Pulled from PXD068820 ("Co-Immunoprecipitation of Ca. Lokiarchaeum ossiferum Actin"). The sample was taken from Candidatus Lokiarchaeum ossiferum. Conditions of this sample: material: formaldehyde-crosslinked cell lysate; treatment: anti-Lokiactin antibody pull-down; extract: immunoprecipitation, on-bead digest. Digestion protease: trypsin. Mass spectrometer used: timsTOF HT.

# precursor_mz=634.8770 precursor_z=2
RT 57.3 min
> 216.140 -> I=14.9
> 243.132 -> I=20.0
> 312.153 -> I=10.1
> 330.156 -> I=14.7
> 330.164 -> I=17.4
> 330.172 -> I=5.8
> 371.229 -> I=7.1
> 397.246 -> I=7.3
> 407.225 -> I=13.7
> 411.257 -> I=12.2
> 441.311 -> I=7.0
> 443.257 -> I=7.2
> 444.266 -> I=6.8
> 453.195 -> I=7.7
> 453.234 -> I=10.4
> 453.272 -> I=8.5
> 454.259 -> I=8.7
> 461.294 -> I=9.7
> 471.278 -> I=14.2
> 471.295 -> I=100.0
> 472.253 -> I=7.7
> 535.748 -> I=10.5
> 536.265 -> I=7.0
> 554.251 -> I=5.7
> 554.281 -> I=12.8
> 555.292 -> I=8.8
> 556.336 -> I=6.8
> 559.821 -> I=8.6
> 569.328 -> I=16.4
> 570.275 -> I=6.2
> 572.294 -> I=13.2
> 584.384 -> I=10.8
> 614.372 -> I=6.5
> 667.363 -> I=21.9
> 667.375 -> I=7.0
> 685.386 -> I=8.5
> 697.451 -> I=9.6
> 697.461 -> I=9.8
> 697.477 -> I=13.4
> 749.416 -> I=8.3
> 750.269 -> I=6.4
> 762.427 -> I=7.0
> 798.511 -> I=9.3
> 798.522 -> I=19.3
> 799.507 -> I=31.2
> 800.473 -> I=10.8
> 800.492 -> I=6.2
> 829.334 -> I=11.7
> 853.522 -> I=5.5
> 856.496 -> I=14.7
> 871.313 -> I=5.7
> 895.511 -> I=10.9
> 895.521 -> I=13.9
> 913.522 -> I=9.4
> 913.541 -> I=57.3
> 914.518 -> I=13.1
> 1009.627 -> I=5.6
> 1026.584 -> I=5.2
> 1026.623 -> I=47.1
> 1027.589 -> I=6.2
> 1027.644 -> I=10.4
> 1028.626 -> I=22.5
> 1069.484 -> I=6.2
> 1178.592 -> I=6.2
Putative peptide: EILDTLIPNLK
Estimated confidence: high, 99%
Intensity explained: 42%
Backbone bonds with an ion: 7 of 10
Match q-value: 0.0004
Protein match: Small ribosomal subunit protein uS5 (rps5, A0ABY6HUR8)
Species: Candidatus Lokiarchaeum
Measured neutral mass: 1267.739 Da
Order not shown by the fragments: E1-I2, N9-K11
Ions assigned:
471.295: y4
584.384: y5
697.461: y6
798.511: y7
913.541: y8
1026.623: y9
243.132: b2
572.294: b5
685.386: b6
895.511: b8
454.259: y4-NH3
895.521: y8-H2O
453.234: b4-H2O
554.281: b5-H2O
667.363: b6-H2O